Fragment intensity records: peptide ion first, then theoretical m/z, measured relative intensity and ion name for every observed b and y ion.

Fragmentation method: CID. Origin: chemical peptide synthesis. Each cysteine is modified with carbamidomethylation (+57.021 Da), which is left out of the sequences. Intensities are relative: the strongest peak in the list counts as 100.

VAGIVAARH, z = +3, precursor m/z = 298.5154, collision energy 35
156.077,5 (y1)
171.113,17 (b2)
228.134,3 (b3)
277.164,5 (y5^2)
312.178,1 (y2)
341.218,3 (b4)
362.217,100 (y7^2)
383.215,3 (y3)
397.735,48 (y8^2)
440.287,2 (b5)
454.252,5 (y4)
553.320,2 (y5)

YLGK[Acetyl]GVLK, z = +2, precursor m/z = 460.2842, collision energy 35
147.113,2 (y1)
260.197,3 (y2)
277.155,22 (b2)
334.176,1 (b3)
378.753,2 (y7^2)
416.287,5 (y4)
504.282,2 (b4)
586.392,2 (y5)
643.414,100 (y6)
660.372,2 (b6)
756.498,6 (y7)
773.456,4 (b7)

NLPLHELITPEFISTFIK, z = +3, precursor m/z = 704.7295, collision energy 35
228.134,2 (b2)
260.197,1 (y2)
407.265,2 (y3)
409.232,2 (b7^2)
465.774,4 (b8^2)
508.313,7 (y4)
516.298,21 (b9^2)
541.300,100 (y9^2)
564.824,1 (b10^2)
575.330,2 (b5)
591.824,41 (y10^2)
595.345,11 (y5)
629.346,6 (b11^2)
648.366,5 (y11^2)
759.422,8 (b13^2)
802.938,4 (b14^2)
817.457,5 (b7)
855.497,10 (y7)
926.996,2 (b16^2)
930.541,20 (b8)
943.027,28 (y16^2)
983.538,11 (b17^2)
984.540,10 (y8)
1031.588,35 (b9)
1081.593,26 (y9)
1182.641,5 (y10)

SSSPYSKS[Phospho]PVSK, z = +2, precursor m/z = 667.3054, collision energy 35
234.145,15 (y2)
262.103,1 (b3)
333.213,1 (y3)
359.156,1 (b4)
430.266,56 (y4)
488.231,57 (y8^2)
522.219,15 (b5)
536.757,100 (y9^2)
580.273,50 (y10^2)
594.253,9 (b11^2)
597.264,10 (y5)
609.251,52 (b6)
623.789,8 (y11^2)
725.359,10 (y6)
737.346,13 (b7)
812.391,15 (y7)
904.345,7 (b8)
975.455,5 (y8)
1072.507,12 (y9)
1100.466,12 (b10)
1159.539,2 (y10)
1187.498,4 (b11)

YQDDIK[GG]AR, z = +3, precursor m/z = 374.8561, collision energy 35
175.119,14 (y1)
244.651,61 (y3^2)
246.156,82 (y2)
292.129,31 (b2)
301.193,100 (y4^2)
358.706,22 (y5^2)
407.156,23 (b3)
416.220,41 (y6^2)
439.206,8 (b6^2)
474.725,1 (b7^2)
480.249,12 (y7^2)
488.294,57 (y3)
522.183,55 (b4)
601.378,3 (y4)
635.267,22 (b5)

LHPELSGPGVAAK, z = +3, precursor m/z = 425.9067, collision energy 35
145.097,2 (y3^2)
147.113,11 (y1)
174.605,2 (b3^2)
218.150,5 (y2)
251.150,14 (b2)
271.668,100 (y6^2)
289.187,14 (y3)
295.668,18 (b5^2)
300.179,100 (y7^2)
339.184,70 (b6^2)
343.695,48 (y8^2)
348.203,5 (b3)
367.695,59 (b7^2)
388.255,23 (y4)
400.237,14 (y9^2)
416.222,59 (b8^2)
444.732,7 (b9^2)
445.277,23 (y5)
477.246,14 (b4)
494.267,11 (b10^2)
513.285,9 (y11^2)
529.785,11 (b11^2)
542.330,89 (y6)
565.304,14 (b12^2)
581.814,7 (y12^2)
590.330,41 (b5)
599.351,48 (y7)
677.362,36 (b6)
686.383,18 (y8)
734.383,36 (b7)